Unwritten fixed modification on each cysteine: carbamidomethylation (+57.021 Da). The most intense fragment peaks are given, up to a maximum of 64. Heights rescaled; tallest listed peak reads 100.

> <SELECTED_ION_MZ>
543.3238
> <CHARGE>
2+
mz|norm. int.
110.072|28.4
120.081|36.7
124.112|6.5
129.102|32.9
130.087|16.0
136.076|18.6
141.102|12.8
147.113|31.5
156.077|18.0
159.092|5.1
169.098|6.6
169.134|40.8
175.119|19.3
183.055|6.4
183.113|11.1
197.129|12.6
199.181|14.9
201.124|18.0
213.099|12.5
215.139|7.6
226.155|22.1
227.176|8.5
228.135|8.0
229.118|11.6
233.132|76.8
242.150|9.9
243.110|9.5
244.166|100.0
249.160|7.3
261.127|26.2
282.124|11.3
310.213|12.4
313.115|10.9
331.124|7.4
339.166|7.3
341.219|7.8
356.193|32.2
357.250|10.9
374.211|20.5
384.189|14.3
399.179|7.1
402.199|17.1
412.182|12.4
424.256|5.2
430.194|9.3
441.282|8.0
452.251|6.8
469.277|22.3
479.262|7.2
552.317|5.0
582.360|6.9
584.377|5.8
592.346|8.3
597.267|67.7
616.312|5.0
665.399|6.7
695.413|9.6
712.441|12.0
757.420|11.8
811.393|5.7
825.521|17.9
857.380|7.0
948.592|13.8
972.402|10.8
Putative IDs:
- M(ox)LLQNLLPK (99%)
Mods: oxidation on M1
Chemical formula: C49H88N12O13S
Calculated mass: 1084.6315 Da
Error: +1.5 ppm
Explained intensity: 46%
Bond coverage: 7 of 8
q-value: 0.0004
Order not fixed by the main ion series: M1-L2
Peak labels: 129.102 is y1-H2O, 130.087 is y1-NH3, 147.113 is y1, 197.129 is b2-CH4SO, 226.155 is y2-H2O, 233.132 is a2, 244.166 is y2, 261.127 is b2, 310.213 is b3-CH4SO, 341.219 is NLL internal, 356.193 is LQN internal, 357.250 is y3, 374.211 is b3, 469.277 is LLQN internal, 552.317 is b5-CH4SO, 584.377 is y5, 616.312 is b5, 665.399 is b6-CH4SO, 695.413 is y6-NH3, 712.441 is y6, 825.521 is y7

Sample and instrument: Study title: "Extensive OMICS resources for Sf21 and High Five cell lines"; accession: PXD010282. The study's record names Spodoptera frugiperda and Trichoplusia ni. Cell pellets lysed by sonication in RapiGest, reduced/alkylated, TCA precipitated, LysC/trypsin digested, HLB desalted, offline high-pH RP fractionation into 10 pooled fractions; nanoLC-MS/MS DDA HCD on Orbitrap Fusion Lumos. Protease for the digest: trypsin. Fragment peaks have been charge-reduced to 1+ wherever their charge could be determined.